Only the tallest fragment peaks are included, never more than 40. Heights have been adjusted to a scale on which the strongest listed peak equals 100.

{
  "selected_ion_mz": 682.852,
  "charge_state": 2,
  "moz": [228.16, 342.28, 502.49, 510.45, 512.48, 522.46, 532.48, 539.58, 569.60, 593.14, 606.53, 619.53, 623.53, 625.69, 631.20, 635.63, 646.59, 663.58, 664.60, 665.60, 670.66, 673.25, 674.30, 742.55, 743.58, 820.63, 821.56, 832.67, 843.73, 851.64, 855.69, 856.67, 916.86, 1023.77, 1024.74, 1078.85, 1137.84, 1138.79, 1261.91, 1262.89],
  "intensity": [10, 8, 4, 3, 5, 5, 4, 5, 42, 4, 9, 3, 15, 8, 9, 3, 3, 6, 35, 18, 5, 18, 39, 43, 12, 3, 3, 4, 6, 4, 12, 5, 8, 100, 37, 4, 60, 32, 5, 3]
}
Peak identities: 522.46 = y4 | 742.55 = y6 | 855.69 = y7 | 1023.77 = y9 | 512.48 = y9^2 | 1137.84 = y10 | 569.60 = y10^2 | 228.16 = b2 | 342.28 = b3 | 510.45 = b5 | 623.53 = b6 | 843.73 = b8 | 606.53 = b6-NH3 | 663.58 = b7-NH3 | 674.30 = prec-H2O^2 | 743.58 = y6 isotope | 856.67 = y7 isotope | 1024.74 = y9 isotope | 1138.79 = y10 isotope
Best candidate: NINPALGYEFAR - 99%
Molecular formula: C62H93N17O18 | Calculated mass: 1363.6884 Da | Explained intensity: 74%

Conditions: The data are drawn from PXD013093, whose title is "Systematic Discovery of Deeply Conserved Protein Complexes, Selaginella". Material from Selaginella moellendorffii was analysed. Sample conditions: run type: fraction series; material: green tissue; extract: native protein extract, size exclusion chromatography; fraction: SEC fraction 20. The proteins were cleaved with trypsin. Spectrometer: Orbitrap Fusion Lumos. The fragment scans are low resolution (about ±0.5 m/z).